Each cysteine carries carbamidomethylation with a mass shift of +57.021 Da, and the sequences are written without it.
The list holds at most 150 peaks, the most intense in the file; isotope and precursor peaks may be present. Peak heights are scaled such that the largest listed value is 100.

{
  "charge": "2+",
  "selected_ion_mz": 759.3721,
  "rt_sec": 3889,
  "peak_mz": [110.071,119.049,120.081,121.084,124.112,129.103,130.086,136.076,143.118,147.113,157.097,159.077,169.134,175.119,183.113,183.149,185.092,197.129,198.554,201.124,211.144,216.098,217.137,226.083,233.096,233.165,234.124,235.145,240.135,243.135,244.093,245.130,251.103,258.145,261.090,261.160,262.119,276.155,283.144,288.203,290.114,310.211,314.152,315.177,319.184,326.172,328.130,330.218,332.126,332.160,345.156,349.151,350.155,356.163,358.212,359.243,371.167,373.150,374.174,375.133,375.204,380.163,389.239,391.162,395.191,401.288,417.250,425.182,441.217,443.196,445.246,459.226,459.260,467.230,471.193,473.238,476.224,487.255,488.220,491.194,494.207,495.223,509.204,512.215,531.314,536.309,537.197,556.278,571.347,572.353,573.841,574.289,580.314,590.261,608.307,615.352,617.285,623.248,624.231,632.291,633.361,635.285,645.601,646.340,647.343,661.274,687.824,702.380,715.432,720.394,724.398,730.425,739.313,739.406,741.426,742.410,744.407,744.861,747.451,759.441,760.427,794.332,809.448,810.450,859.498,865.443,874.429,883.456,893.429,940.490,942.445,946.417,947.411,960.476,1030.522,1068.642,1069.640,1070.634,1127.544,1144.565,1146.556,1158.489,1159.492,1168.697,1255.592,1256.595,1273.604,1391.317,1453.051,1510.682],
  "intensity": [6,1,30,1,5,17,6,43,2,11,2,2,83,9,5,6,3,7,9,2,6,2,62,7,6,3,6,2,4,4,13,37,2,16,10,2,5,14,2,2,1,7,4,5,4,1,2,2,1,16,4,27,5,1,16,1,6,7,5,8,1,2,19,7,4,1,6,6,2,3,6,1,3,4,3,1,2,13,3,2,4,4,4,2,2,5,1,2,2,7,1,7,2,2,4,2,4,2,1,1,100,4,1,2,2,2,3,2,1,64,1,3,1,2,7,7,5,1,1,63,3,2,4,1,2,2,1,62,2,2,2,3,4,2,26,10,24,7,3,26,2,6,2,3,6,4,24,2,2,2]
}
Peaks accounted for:
147.113: y1
276.155: y2
389.239: y3
536.309: y4
633.361: y5
720.394: y6
883.456: y7
1030.522: y8
1144.565: y9
1273.604: y10
245.130: b2
374.174: b3
488.220: b4
635.285: b5
129.103: y1-H2O
130.086: y1-NH3
258.145: y2-H2O
615.352: y5-H2O
702.380: y6-H2O
865.443: y7-H2O
1127.544: y9-NH3
1255.592: y10-H2O
356.163: b3-H2O
471.193: b4-NH3
217.137: a2
157.097: internal-SP-CO
185.092: internal-SP
216.098: internal-EN-CO
226.083: internal-EN-H2O
233.096: internal-ME-CO
233.165: internal-FI-CO
234.124: internal-NF-CO
243.135: internal-IE
244.093: internal-EN
251.103: internal-YS
261.090: internal-ME
261.160: internal-FI
262.119: internal-NF
314.152: internal-SPF-H2O
332.160: internal-SPF
358.212: internal-PFI
373.150: internal-ENF-H2O
375.133: internal-MEN
391.162: internal-ENF
425.182: internal-NFY
445.246: internal-SPFI
487.255: internal-PFIE
495.223: internal-FYSP
512.215: internal-NFYS
120.081: F immonium
136.076: Y immonium
121.084: F immonium 13C
1256.595: y10-H2O 13C
First choice: LMENFYSPFIEK
Match confidence: high, 99%
Runners-up: -
PTMs: none; Monoisotopic mass: 1516.7272 Da; Explained intensity: 61%; Bonds covered: 10 of 11; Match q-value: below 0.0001; Protein: DNA topoisomerase 1 (topA, A0AAE6ISX4); Precursor neutral mass: 1516.730 Da; Order not shown by the fragments: L1-M2

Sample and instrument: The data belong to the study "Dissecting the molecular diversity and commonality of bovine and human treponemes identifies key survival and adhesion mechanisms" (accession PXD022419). The sample: organism: Treponema phagedenis; material: cell pellet. Protease: trypsin. The data come from Q Exactive.